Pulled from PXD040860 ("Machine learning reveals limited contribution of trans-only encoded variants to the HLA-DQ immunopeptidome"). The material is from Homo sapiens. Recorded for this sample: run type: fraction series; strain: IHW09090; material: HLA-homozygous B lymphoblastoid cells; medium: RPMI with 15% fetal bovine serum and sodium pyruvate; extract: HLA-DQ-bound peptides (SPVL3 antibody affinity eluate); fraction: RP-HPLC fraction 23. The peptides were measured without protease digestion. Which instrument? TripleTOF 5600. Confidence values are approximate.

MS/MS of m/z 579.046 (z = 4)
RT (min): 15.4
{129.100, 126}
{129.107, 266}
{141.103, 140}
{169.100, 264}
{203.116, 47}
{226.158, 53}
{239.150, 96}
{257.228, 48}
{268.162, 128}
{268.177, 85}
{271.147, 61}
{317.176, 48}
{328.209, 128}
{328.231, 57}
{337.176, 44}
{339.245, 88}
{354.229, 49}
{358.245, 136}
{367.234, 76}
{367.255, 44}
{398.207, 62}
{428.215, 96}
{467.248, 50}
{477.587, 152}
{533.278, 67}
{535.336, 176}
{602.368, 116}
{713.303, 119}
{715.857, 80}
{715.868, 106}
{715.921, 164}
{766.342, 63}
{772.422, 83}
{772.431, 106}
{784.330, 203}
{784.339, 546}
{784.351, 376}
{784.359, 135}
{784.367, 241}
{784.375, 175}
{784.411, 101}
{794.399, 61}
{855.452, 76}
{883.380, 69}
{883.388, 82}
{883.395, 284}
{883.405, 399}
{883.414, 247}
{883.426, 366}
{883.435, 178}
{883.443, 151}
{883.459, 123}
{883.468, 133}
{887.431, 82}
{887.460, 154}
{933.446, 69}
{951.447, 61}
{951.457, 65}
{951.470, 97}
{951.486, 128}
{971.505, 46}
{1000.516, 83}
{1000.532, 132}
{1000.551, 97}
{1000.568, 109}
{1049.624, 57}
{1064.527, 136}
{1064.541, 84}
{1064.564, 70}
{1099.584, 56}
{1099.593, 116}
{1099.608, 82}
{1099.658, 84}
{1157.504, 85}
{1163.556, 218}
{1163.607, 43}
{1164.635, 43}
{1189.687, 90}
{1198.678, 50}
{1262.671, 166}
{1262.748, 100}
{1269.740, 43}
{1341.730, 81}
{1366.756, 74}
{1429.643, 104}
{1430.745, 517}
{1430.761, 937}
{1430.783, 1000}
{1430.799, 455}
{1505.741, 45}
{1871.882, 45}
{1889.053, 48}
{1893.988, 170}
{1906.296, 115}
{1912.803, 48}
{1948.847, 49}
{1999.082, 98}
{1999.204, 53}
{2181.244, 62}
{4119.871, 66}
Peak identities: 602.368 is y5; 951.457 is y8; 1064.541 is y9; 1163.607 is y10; 1262.671 is y11; 1430.761 is y13; 477.587 is y13^3; 169.100 is b2; 784.351 is b8; 883.414 is b9; 772.431 is y7-CH4SO; 887.460 is y8-CH4SO; 933.446 is y8-H2O; 1099.608 is y10-CH4SO; 1198.678 is y11-CH4SO; 1064.527 is y20-NH3^2; 766.342 is b8-H2O; 141.103 is a2; 367.234 is VPAV internal
First choice: APKGDEEGVPAVVIDM(ox)SGLREK
How sure: 0.90
PTMs: oxidation on M16
Formula: C98H165N27O35S
Share of listed intensity explained: 24%
Bonds covered: 8 of 21
Source protein: Plastin-2 (LCP1, P13796)
Observed mass: 2312.155 Da
Order taken from the database: A1-P2, K3-G8, P10-A11, D15-S17, G18-K22